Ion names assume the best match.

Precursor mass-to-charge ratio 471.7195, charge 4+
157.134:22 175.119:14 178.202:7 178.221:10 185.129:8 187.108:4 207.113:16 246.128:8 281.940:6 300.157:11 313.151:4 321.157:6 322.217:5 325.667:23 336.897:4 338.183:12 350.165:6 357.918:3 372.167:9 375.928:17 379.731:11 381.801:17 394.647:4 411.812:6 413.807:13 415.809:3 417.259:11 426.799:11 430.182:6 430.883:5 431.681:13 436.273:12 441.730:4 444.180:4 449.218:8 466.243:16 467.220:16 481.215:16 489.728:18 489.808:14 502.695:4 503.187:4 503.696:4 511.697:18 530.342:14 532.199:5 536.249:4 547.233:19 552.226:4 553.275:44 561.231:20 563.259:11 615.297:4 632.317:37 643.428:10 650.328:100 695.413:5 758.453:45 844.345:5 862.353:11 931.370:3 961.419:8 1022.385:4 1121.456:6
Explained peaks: 650.328 = y5 | 553.275 = y4 | 632.317 = y5-18 | 325.667 = y5^2+ | 561.231 = b9^2+ | 481.215 = b8^2+ | 467.220 = p-18^4+ | 207.113 = a2 | 466.243 = y3 | 175.119 = y1 | 431.681 = b7^2+ | 338.183 = y2 | 862.353 = b7 | 372.167 = b3 | 449.218 = y3-17 | 961.419 = b8 | 321.157 = y2-17 | 1121.456 = b9 | 532.199 = b4 | 844.345 = b7-18 | 552.226 = b9-18^2+ | 536.249 = y4-17 | 313.151 = int PSQ
Peptide: SFHC[+57.0215]KSDVC[+57.0215]IPSQYR
Est. probability: 99%
Close rivals: none in contention
Precursor mass error: +1.8 ppm
Share of listed intensity explained: 50%
Observed mass: 1882.849 Da

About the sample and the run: Source organism: Macaca mulatta. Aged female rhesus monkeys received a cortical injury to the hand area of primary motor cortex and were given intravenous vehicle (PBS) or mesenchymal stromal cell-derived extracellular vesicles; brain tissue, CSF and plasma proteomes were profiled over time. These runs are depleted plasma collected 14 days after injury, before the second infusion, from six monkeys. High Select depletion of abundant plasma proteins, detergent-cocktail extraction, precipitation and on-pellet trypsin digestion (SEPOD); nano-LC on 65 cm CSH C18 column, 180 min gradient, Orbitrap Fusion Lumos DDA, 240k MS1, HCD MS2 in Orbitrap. The sample: material: depleted plasma; health: cortical injury of primary motor cortex; time: 14 days after injury (before second infusion). Digest: trypsin. Setup: Orbitrap Fusion Lumos, HCD.